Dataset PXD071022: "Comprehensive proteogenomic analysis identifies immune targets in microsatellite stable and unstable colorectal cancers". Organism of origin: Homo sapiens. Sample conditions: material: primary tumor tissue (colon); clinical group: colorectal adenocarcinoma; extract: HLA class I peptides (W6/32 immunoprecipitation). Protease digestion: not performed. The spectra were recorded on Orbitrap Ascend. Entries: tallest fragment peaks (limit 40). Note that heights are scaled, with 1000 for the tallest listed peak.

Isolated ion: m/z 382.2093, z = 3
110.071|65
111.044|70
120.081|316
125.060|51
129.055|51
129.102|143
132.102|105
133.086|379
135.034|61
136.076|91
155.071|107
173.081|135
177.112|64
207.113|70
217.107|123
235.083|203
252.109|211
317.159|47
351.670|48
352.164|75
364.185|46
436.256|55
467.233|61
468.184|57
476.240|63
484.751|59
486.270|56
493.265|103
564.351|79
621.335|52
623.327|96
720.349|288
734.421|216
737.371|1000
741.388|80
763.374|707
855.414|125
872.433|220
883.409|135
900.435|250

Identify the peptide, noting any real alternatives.
1. NHDTLRYLL, probability 0.99

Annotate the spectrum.
110.071: immonium H, 132.102: y1, 136.076: immonium Y, 235.083: b2-NH3, 252.109: b2, 468.184: b4, 486.270: DTLR internal, 564.351: y4, 720.349: b6-NH3, 737.371: b6, 872.433: a7, 883.409: b7-NH3, 900.435: b7

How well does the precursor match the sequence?
Against the calculated m/z of 382.2085, the error is +2.1 ppm.

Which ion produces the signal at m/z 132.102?
mz=132.102; ion=y1; description=the last residue (L), charge 1+